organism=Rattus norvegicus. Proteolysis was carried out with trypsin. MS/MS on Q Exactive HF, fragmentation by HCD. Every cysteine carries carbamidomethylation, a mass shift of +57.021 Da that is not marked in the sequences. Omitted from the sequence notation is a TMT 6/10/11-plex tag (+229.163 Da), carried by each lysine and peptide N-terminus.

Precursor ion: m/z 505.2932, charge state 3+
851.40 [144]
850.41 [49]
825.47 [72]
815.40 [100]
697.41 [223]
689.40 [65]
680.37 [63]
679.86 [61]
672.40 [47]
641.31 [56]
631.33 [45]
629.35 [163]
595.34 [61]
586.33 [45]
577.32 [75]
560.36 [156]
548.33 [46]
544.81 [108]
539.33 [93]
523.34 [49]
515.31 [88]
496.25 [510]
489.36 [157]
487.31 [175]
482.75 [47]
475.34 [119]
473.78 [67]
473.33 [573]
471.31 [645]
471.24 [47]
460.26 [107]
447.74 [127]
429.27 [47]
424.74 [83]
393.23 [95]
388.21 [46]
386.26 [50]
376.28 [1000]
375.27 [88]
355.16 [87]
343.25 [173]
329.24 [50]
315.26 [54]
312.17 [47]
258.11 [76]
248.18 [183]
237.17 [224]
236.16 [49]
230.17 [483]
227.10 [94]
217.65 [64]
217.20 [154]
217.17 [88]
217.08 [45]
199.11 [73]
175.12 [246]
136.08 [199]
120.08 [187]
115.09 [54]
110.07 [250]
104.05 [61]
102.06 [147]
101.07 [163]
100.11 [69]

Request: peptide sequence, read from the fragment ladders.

The precursor has m/z 505.2932 and charge 3+, which gives a neutral mass of 1512.858 Da.

y series, C-terminal end first, starting from the mass of water plus a proton (19.018):
y1 376.28: +357.26 = K(+229.16)
y2 473.33: +97.05 = P
y3 560.36: +87.03 = S
y4 689.40: +129.04 = E
Last y -> MH+ (whole peptide): 824.47 = residues left unassigned

The b series is read from the N-terminus and starts from a proton (1.007):
b1 343.25: +342.24 = L/I with the terminal +229.16
b2 471.31: +128.06 = Q
b4 697.41: +226.10 = a gap that may be E + P (this step gives no order)
b5 825.47: +128.06 = Q

The steps fix LQ(226.10 Da)QESPK, where a mass stands for residues that they leave open. Each L may be isoleucine.

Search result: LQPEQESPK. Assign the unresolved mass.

PE weighs 226.095, for the gap of 226.10.
Peptide mass: 1512.855 Da (calculated).

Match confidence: near certain
What each peak is: 376.28 y1, 471.31 b2, 473.33 y2, 230.17 tag ion, 237.17 y2++, 697.41 b4, 343.25 b1, 101.07 imm(Q), 560.36 y3, 102.06 imm(E), 355.16 QPE internal, 825.47 b5, 689.40 y4, 315.26 a1